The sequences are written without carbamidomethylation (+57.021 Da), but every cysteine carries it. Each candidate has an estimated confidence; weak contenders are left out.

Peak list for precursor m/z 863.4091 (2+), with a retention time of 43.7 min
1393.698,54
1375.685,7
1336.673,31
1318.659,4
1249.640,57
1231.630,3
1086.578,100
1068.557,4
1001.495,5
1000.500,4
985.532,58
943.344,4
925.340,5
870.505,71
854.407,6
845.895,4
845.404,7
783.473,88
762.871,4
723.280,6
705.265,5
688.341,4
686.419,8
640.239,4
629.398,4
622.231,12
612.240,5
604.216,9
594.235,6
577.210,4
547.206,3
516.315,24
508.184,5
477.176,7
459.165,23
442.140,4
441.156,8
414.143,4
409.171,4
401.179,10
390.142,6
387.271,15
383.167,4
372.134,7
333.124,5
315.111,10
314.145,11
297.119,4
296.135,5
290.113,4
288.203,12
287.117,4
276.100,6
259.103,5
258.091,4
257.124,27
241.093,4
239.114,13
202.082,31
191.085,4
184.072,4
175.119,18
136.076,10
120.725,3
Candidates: {"GGSMGSYTDSPGIEVIR": "secure"}
PTMs: none; Chemical formula: C72H116N20O27S; Bonds covered: 14 of 16; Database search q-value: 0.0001; Protein: alanine transaminase (PSYICH_LOCUS15622, A0A9P0GGT7); Organism: Psylliodes chrysocephalus; Measured neutral mass: 1724.804 Da; Residues whose order the peaks leave open: G1-S3
Fragment ions: 175.119 (y1), 288.203 (y2), 387.271 (y3), 516.315 (y4), 629.398 (y5), 686.419 (y6), 783.473 (y7), 870.505 (y8), 985.532 (y9), 1086.578 (y10), 1249.640 (y11), 1336.673 (y12), 1393.698 (y13), 762.871 (y14²⁺), 202.082 (b3), 333.124 (b4), 390.142 (b5), 477.176 (b6), 640.239 (b7), 943.344 (b10), 1231.630 (y11-H2O), 1318.659 (y12-H2O), 1375.685 (y13-H2O), 688.341 (y13-H2O²⁺), 184.072 (b3-H2O), 315.111 (b4-H2O), 372.134 (b5-H2O), 459.165 (b6-H2O), 622.231 (b7-H2O), 723.280 (b8-H2O), 925.340 (b10-H2O), 612.240 (a7), 854.407 (precursor-H2O²⁺), 258.091 (internal GSM-H2O), 276.100 (internal GSM), 409.171 (internal GSYT), 136.076 (immonium Y)

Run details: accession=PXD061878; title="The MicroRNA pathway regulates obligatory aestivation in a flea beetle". Material from Psylliodes chrysocephalus was analysed. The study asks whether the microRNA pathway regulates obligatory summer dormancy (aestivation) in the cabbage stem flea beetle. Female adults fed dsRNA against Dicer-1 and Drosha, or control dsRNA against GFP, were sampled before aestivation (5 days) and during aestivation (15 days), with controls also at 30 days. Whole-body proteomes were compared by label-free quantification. Sample details: material: whole body, adult females (pool of 4). Enzyme used for proteolysis: trypsin. MS2 spectra: HCD, acquired on Q Exactive.